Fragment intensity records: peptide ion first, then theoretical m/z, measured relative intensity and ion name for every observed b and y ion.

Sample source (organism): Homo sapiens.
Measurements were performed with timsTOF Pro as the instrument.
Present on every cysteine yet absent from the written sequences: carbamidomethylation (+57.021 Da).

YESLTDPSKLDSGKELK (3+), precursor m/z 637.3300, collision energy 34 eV
260.197  0.455 y2+
293.113  0.323 b2+
380.145  0.190 b3+
389.239  0.418 y3+
445.253  0.291 y8++
493.229  0.053 b4+
509.301  0.116 y9++
552.817  0.328 y10++
574.356  0.116 y5+
594.277  0.185 b5+
601.343  0.534 y11++
625.301  0.428 b11++
658.856  0.397 y12++
661.388  0.354 y6+
697.328  0.058 b13++
709.304  0.175 b6+
709.380  0.243 y13++
765.922  0.164 y14++
776.415  0.444 y7+
809.438  1.000 y15++
825.896  0.143 b15++
873.960  0.265 y16++
889.499  0.450 y8+
1017.594  0.106 y9+
1104.626  0.217 y10+
1201.679  0.063 y11+
1316.706  0.053 y12+

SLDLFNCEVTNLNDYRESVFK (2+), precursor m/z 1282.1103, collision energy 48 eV
316.150  0.141 b3+
429.234  0.578 b4+
480.282  1.000 y4+
850.376  0.605 b7+
928.489  0.282 y7+
1384.686  0.141 y11+
1635.732  0.366 b14+

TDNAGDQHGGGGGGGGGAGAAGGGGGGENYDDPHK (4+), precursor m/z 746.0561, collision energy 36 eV
217.082  0.143 b2+
284.172  0.298 y2+
331.125  0.821 b3+
381.224  0.690 y3+
402.162  0.476 b4+
459.183  0.464 b5+
496.251  0.119 y4+
509.217  0.131 y8++
534.211  0.571 b12++
537.728  0.536 y9++
562.721  0.774 b13++
566.239  0.286 y10++
574.210  0.774 b6+
591.232  0.750 b14++
594.749  0.322 y11++
611.278  0.369 y5+
623.260  1.000 y12++
648.253  0.571 b16++
651.771  0.845 y13++
676.764  0.512 b17++
680.282  0.167 y14++
702.269  0.548 b7+
712.283  0.774 b18++
715.800  0.869 y15++
740.793  0.452 b19++
774.342  0.428 y6+
776.312  0.262 b20++
843.859  0.250 y19++
888.385  0.595 y7+
1017.427  0.548 y8+
1043.434  0.619 y26++
1067.414  0.119 b12+
1074.449  0.143 y9+
1181.457  0.274 b14+
1188.492  0.155 y11+
1302.535  0.322 y13+
1359.556  0.119 y14+